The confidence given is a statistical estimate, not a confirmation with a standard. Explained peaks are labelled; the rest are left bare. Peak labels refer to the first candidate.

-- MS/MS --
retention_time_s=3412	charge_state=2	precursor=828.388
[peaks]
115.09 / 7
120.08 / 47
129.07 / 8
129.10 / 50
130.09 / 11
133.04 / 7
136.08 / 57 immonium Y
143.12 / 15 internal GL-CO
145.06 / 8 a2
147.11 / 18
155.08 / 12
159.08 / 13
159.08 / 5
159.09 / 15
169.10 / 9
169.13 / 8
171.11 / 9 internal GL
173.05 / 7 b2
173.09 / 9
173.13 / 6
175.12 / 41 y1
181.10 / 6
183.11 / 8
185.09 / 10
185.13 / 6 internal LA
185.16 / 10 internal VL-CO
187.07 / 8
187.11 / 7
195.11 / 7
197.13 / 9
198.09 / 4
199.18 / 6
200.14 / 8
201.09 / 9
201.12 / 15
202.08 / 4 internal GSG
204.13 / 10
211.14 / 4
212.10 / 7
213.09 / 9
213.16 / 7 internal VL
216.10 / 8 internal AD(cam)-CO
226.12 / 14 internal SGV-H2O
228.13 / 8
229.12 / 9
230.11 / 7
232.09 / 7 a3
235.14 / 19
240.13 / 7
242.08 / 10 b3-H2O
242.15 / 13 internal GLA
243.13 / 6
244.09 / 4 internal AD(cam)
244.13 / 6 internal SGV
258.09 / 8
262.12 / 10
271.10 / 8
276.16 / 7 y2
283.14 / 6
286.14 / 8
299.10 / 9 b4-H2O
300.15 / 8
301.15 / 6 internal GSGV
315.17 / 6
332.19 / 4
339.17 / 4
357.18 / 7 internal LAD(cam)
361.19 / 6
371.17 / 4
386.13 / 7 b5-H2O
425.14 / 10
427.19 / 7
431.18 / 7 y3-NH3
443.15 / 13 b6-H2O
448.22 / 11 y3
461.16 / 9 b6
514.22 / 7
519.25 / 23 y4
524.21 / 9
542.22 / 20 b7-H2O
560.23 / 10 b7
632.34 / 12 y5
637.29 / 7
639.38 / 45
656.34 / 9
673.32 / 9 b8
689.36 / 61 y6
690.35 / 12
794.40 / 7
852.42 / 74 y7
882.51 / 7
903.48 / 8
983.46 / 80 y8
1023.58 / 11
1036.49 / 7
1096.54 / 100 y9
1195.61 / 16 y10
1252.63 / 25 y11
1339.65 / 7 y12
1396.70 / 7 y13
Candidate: DGSGSGVLMYGLAD(cam)TR [fairly confident, 90%]
Modified residues: carbamidomethylation on D14
Calculated monoisotopic mass: 1654.7621 Da
Explained intensity: 54%
Cleavages seen: 14 of 15
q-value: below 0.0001
Source protein: Iron starvation induced protein (ISIP2A, B7FYL2)
Taxon: Phaeodactylum tricornutum
Precursor neutral mass: 1654.761 Da
Residues the ladder does not order: D1-G2

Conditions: The analysed material came from Phaeodactylum tricornutum. Experimental condition: material: cells. Proteolytic enzyme: trypsin. These spectra were measured on Q Exactive Plus.